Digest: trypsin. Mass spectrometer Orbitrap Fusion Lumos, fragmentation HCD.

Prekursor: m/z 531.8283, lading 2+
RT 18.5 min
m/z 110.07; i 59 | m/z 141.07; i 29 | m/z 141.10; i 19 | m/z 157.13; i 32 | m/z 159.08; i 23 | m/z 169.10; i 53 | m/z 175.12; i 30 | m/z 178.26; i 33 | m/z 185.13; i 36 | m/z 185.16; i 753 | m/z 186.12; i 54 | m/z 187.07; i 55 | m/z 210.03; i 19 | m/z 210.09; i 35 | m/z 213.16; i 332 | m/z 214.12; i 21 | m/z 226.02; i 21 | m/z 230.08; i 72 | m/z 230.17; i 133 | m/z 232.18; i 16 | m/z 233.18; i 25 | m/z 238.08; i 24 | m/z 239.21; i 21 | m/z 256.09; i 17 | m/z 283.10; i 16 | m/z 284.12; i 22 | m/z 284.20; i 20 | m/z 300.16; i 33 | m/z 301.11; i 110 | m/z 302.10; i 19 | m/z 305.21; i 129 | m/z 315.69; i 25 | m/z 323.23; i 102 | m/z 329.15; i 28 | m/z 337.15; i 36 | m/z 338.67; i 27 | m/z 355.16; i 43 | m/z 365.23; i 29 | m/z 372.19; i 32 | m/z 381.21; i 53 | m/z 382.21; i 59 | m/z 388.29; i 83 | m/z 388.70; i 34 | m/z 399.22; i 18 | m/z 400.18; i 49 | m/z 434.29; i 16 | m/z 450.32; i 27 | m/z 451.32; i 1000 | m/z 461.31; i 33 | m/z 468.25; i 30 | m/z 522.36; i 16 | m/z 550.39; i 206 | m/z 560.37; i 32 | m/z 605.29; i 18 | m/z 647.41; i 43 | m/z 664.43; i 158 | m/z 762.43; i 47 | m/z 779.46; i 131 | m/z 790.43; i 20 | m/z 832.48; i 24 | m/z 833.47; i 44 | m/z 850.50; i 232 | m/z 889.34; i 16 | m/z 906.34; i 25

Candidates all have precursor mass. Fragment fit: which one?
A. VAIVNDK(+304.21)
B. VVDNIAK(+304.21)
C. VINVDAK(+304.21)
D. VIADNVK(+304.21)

D, sequence VIADNVK(+304.21). A count of matched b and y ions gives 3 for A, 2 for B, 4 for C and 8 for D.

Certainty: confident
Labelled peaks: {"157.13": "int(IA-CO)", "159.08": "int(AD-CO)", "185.13": "int(IA)", "185.16": "a2", "186.12": "int(NV-CO)", "187.07": "int(AD)", "213.16": "b2", "214.12": "int(NV)", "230.08": "int(DN)", "284.20": "b3", "300.16": "int(IAD)", "301.11": "int(ADN)", "305.21": "whole tag", "329.15": "int(DNV)", "381.21": "b4-H2O", "399.22": "b4", "400.18": "int(ADNV)", "434.29": "y1-NH3", "451.32": "y1", "550.39": "y2", "647.41": "y3-NH3", "664.43": "y3", "762.43": "y4-NH3", "779.46": "y4", "832.48": "y5-H2O", "833.47": "y5-NH3", "850.50": "y5"}